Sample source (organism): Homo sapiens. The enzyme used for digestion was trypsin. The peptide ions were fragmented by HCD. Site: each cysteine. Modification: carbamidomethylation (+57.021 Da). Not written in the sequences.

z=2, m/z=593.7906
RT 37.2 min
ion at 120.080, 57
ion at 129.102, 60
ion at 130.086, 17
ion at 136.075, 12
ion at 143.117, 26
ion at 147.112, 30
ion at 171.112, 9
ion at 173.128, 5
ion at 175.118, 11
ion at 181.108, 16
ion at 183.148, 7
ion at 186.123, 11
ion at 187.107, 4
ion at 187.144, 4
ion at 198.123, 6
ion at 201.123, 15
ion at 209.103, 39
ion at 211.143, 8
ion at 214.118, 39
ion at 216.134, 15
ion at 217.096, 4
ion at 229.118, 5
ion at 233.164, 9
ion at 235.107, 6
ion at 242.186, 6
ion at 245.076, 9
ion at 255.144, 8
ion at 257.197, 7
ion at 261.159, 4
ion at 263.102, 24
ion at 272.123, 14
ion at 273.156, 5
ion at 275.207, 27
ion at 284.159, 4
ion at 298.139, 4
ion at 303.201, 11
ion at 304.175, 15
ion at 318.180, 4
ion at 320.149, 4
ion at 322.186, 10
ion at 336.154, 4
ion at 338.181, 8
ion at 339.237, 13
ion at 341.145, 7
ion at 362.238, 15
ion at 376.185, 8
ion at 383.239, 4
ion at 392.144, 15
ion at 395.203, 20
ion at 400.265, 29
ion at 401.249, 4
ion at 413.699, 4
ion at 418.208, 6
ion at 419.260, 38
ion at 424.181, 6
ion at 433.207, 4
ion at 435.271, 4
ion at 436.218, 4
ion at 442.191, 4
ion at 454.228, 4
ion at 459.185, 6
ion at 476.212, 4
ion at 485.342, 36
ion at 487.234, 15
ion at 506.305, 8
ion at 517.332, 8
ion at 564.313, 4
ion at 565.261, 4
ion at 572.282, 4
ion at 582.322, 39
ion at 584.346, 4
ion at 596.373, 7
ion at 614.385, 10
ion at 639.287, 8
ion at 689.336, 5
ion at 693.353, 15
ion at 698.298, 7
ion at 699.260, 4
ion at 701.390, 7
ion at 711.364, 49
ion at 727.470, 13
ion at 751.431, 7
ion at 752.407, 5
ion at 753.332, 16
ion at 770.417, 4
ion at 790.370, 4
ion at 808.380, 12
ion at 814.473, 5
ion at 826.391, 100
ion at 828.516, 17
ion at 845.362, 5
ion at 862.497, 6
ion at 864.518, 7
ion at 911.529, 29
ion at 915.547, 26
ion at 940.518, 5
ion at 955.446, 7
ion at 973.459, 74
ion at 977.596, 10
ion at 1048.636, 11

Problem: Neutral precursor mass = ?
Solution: Take the m/z, subtract 1.00728, multiply what remains by 2, and you get 1185.567 Da.

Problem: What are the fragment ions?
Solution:
| m/z | ion |
|---|---|
| 120.080 | imm F |
| 129.102 | y1-H2O |
| 130.086 | y1-NH3 |
| 136.075 | imm Y |
| 147.112 | y1 |
| 186.123 | a2 |
| 198.123 | int(SK-H2O) |
| 214.118 | b2 |
| 216.134 | int(SK) |
| 233.164 | int(LF-CO) |
| 235.107 | int(FD-CO) |
| 245.076 | int(DE) |
| 255.144 | int(GSK-H2O) |
| 257.197 | y2-H2O |
| 261.159 | int(LF) |
| 263.102 | int(FD) |
| 273.156 | int(GSK) |
| 275.207 | y2 |
| 362.238 | y3 |
| 376.185 | int(LFD) |
| 392.144 | int(FDE) |
| 401.249 | y4-H2O |
| 413.699 | y7²⁺ |
| 419.260 | y4 |
| 436.218 | int(YGSK) |
| 476.212 | b4 |
| 487.234 | y8²⁺ |
| 564.313 | y5-H2O |
| 582.322 | y5 |
| 693.353 | y6-H2O |
| 711.364 | y6 |
| 808.380 | y7-H2O |
| 826.391 | y7 |
| 955.446 | y8-H2O |
| 973.459 | y8 |

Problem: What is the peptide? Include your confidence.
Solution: {"(+43.01)-GLFDEYGSKK": "99%"}